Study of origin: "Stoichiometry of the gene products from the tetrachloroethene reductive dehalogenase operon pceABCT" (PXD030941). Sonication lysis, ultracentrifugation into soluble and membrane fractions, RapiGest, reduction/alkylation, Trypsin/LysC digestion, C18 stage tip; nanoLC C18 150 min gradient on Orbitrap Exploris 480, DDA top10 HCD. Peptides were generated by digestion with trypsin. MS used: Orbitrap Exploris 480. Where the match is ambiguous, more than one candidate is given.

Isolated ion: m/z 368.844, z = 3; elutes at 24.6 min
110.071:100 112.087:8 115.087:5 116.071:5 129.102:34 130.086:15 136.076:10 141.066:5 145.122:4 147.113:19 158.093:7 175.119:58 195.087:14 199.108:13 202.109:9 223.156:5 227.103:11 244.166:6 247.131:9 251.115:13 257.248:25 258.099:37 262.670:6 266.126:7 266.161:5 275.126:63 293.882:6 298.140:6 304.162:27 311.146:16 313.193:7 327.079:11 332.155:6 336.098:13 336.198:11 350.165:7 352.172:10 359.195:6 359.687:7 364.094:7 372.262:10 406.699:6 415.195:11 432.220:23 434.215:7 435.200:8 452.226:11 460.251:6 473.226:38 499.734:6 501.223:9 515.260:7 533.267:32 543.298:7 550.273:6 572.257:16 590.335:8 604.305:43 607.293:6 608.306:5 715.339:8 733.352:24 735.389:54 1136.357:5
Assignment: HHPEATQER, probability 99%
Mods: none
Chemical formula: C45H69N17O16
Calculated monoisotopic mass: 1103.5108 Da
Share of listed intensity explained: 55%
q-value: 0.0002
Peptide ends: one end was not made by the enzyme
Order not shown by the fragments: none
Fragment annotation: 110.07 imm H; 112.09 imm R-NH3; 158.09 y1-NH3; 175.12 y1; 199.11 internal PE-CO; 227.10 internal PE; 247.13 a2; 251.12 b4^2; 275.13 b2; 298.14 internal PEA; 304.16 y2; 406.70 y7-H2O^2; 415.20 y3-NH3; 432.22 y3; 435.20 internal HPEA; 473.23 a4; 501.22 b4; 515.26 y4-H2O; 533.27 y4; 572.26 b5; 604.31 y5; 715.34 y6-H2O; 733.35 y6